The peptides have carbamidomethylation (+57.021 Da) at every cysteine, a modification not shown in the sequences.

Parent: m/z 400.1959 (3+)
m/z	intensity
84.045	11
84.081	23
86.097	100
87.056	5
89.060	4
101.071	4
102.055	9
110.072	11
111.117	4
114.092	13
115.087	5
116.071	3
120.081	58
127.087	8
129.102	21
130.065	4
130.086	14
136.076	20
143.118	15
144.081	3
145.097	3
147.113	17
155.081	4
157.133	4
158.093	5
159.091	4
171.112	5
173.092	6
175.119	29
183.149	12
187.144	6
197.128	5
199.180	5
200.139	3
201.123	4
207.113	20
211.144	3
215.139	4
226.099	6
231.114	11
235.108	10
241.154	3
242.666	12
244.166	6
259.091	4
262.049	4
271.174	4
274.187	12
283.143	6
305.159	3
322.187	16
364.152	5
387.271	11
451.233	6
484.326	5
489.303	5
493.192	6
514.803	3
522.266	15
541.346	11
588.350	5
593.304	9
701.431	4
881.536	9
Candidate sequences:
1. SFEEIAAEFR | firm, 99%
Monoisotopic mass: 1197.5666 Da
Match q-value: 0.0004
From protein: Solute carrier family 2, facilitated glucose transporter member 2 (Slc2a2, P14246)
Organism: Mus musculus
Peak identities: 86.097 Imm-L/I; 120.081 Imm-F; 175.119 y_1; 207.113 a_2; 322.187 y_2; 522.266 y_4; 84.045 Imm-E-H2O; 235.108 b_2; 593.304 y_5; 102.055 Imm-E; 451.233 y_3; 493.192 b_4; 364.152 b_3; 158.093 y_1-NH3; 259.091 internal EE; 305.159 y_2-NH3

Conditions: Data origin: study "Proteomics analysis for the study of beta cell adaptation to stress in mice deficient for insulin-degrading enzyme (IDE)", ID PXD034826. Sample origin: Mus musculus. Sample conditions: strain: NOD; material: pancreatic islets. The protease here was trypsin. MS used: timsTOF. Where isotope peaks gave a fragment's charge, it was converted to its singly charged m/z.